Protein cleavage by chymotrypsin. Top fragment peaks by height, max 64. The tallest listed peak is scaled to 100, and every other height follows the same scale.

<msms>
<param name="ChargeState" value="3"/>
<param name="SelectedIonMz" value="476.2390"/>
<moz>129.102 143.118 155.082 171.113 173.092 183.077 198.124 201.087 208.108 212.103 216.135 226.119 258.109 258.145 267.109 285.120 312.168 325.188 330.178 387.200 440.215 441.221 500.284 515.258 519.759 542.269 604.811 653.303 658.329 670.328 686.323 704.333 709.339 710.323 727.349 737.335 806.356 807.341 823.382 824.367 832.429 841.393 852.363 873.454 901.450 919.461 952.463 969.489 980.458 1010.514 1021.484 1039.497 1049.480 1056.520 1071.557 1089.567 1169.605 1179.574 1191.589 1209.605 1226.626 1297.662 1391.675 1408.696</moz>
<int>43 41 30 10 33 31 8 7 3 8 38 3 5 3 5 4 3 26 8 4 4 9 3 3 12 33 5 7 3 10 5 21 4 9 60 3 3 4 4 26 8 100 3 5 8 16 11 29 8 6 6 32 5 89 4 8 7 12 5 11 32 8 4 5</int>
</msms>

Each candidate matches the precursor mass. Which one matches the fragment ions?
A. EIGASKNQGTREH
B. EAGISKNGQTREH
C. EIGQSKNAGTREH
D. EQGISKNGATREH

Final answer: B, EAGISKNGQTREH.

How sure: 0.99
Fragment annotation:
841.393: y7
1056.520: y9
727.349: y6
143.118: internal GI-28
216.135: internal SK
173.092: a2
542.269: y4
1039.497: y9-17
1226.626: y11
183.077: b2-18
969.489: y8
824.367: y7-17
519.759: y9-18^2
1209.605: y11-17
952.463: y8-17
670.328: y5
171.113: internal GI
441.221: y3
710.323: y6-17
1297.662: y12
198.124: internal SK-18
330.178: internal SKN
1169.605: y10
653.303: y5-17
201.087: b2
604.811: y11-18^2
258.109: b3
267.109: y2-18
440.215: b5-18
387.200: internal TRE
823.382: y7-18
285.120: y2
709.339: y6-18
258.145: internal GIS
312.168: internal SKN-18
515.258: internal QTRE